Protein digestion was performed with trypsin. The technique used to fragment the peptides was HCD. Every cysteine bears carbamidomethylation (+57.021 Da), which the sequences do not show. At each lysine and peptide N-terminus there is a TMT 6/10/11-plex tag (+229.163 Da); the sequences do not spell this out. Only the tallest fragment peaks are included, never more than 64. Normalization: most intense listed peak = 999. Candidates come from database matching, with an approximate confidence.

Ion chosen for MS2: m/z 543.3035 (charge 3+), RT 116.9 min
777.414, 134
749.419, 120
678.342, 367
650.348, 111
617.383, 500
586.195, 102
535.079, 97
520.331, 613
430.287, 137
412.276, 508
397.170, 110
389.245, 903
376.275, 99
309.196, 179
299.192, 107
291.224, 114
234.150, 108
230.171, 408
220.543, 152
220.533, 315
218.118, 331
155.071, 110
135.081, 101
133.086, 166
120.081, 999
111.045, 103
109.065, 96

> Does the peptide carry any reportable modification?
Yes. The peptide carries the following: phosphorylation on S1.

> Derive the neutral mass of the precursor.
Using (m/z − 1.00728) × 3, the mass is 1626.889 Da.

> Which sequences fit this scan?
S[Phospho]LPAVFSPGSK
Match probability: 99%
Other contenders: n/a

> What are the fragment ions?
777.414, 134 b5
749.419, 120 a5
678.342, 367 b4
650.348, 111 a4
617.383, 500 y4
586.195, 102 n/a
535.079, 97 n/a
520.331, 613 y3
430.287, 137 n/a
412.276, 508 b2-98
397.170, 110 b1
389.245, 903 n/a
376.275, 99 y1
309.196, 179 y4^2
299.192, 107 n/a
291.224, 114 n/a
234.150, 108 n/a
230.171, 408 cleaved tag
220.543, 152 n/a
220.533, 315 n/a
218.118, 331 n/a
155.071, 110 n/a
135.081, 101 n/a
133.086, 166 n/a
120.081, 999 imm F
111.045, 103 n/a
109.065, 96 n/a

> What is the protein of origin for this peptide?
Rho guanine nucleotide exchange factor 28 (Arhgef28, P97433), residues 1535 to 1545.